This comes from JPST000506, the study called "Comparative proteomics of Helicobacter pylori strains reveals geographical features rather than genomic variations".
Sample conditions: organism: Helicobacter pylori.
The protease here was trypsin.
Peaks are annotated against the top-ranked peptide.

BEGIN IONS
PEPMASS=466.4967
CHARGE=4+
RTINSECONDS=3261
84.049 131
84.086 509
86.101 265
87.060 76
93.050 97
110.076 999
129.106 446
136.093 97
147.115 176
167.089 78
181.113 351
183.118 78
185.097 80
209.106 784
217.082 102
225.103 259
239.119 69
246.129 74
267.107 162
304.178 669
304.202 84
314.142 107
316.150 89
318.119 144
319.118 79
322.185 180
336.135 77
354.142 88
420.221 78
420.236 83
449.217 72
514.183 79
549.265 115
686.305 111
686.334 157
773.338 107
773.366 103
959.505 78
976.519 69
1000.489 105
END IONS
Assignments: {"y1": 147.12, "b5+++": 183.12, "b2": 209.11, "b3-H2O": 304.18, "SEV internal": 316.15, "b3": 322.19, "SHE internal": 354.14, "y3": 420.22, "y4": 549.27, "y5": 686.33, "y6": 773.37, "b9-NH3": 959.51, "b9": 976.52, "y8": 1000.49}
Top candidate: HALKPSEVNISHEC[+57.0215]LK isolated at M+1 (tentative); else HALKPSEVDISHEC[+57.0215]LK (speculative)
More than one sequence is compatible with the scan.
Observed mass: 1861.958 Da (M+1 peak)